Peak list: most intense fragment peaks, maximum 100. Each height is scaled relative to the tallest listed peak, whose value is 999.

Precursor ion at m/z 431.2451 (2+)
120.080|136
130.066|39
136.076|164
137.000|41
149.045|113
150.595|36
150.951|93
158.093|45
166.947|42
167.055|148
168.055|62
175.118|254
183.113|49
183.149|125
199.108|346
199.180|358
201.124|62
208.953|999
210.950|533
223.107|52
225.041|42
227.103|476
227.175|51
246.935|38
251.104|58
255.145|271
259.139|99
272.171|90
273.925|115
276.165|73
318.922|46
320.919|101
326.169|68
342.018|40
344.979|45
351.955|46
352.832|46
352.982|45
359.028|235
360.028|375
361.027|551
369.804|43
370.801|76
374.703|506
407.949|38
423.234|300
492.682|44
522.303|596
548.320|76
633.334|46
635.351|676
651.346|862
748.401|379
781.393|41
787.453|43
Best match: LPEVFTR, 0.99
Explained intensity: 34%
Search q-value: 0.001
Protein: E3 ubiquitin-protein ligase (PTSG_01603, F2TYF1)
Location: 1561-1567
Taxon: Salpingoeca rosetta
Residues whose order the peaks leave open: none
Fragment assignments: y5 651.35; y4 522.30; y6^2 374.70; y6 748.40; y3 423.23; y1 175.12; imm. F 120.08; a2 183.15; y2-NH3 259.14; y2 276.17; PEV internal 326.17; y5-H2O 633.33; y1-NH3 158.09

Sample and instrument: Proteins were cut into peptides with trypsin.